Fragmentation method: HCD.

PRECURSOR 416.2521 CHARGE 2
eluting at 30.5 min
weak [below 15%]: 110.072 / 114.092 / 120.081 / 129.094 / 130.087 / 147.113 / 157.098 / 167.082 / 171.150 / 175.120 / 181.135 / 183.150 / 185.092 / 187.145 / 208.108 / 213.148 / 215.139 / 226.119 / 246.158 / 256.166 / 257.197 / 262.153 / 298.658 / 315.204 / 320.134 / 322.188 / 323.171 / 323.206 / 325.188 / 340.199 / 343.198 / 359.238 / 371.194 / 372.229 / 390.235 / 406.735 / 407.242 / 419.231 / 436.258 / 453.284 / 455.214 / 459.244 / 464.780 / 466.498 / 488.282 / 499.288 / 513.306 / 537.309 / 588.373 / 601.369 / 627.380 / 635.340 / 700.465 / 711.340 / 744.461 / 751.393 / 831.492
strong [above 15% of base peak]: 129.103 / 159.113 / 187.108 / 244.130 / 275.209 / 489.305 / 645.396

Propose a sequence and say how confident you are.
1. SVGVVDKK	99%

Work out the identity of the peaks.
- 147.113: y1+
- 275.209: y2+
- 390.235: y3+
- 489.305: y4+
- 588.373: y5+
- 645.396: y6+
- 744.461: y7+
- 187.108: b2+
- 244.130: b3+
- 343.198: b4+
- 129.103: y1-H2O+
- 130.087: y1-NH3+
- 257.197: y2-H2O+
- 372.229: y3-H2O+
- 627.380: y6-H2O+
- 226.119: b3-H2O+
- 325.188: b4-H2O+
- 159.113: a2+
- 315.204: a4+
- 831.492: precursor+
- 157.098: VG internal
- 256.166: VGV internal
- 371.194: GVVD internal

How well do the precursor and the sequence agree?
The calculated m/z equals 416.2504; accordingly, the error equals +4.2 ppm.

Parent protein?
SERPINE1 mRNA-binding protein 1 (SERBP1, Q8NC51), residues 85 to 92.

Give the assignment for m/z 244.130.
Ion b3+ is the peak at m/z 244.130: the first 3 residues (SVG), charge 1+.

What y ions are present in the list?
y1, y2, y3, y4, y5, y6 and y7.